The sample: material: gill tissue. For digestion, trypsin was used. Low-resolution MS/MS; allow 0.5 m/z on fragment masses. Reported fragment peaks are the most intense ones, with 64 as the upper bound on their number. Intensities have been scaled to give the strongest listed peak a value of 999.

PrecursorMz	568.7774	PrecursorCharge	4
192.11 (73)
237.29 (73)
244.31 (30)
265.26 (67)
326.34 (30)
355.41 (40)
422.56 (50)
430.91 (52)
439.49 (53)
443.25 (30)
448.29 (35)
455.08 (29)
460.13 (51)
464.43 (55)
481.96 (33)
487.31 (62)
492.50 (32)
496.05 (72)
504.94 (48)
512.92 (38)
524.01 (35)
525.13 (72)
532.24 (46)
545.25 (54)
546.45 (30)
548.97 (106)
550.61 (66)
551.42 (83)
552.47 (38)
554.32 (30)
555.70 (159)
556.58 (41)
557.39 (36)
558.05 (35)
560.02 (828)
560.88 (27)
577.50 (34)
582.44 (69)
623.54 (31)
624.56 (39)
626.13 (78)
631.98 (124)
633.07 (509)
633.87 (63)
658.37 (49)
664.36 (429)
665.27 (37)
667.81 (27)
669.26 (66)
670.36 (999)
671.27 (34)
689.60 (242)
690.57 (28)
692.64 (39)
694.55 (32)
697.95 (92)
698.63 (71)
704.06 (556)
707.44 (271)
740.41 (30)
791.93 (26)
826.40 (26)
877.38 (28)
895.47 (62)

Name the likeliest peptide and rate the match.
YTDNKDGTITDKQTNLMWK (confidence 99%)

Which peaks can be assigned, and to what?
265.26 [b2], 551.42 [y14^3], 555.70 [b10^2], 631.98 [y16^3], 633.07 [y10^2], 670.36 [y17^3], 689.60 [y11^2], 697.95 [y18-H2O^3], 704.06 [y18^3], 877.38 [b8-H2O], 895.47 [b8]

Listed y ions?
y10, y11, y14, y16, y17 and y18.

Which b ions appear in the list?
b2, b8 and b10.

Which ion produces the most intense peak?
The peak at m/z 670.36 is y17^3: the last 17 residues (DNKDGTITDKQTNLMWK), charge 3+.

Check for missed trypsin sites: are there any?
2: after K5 and K12.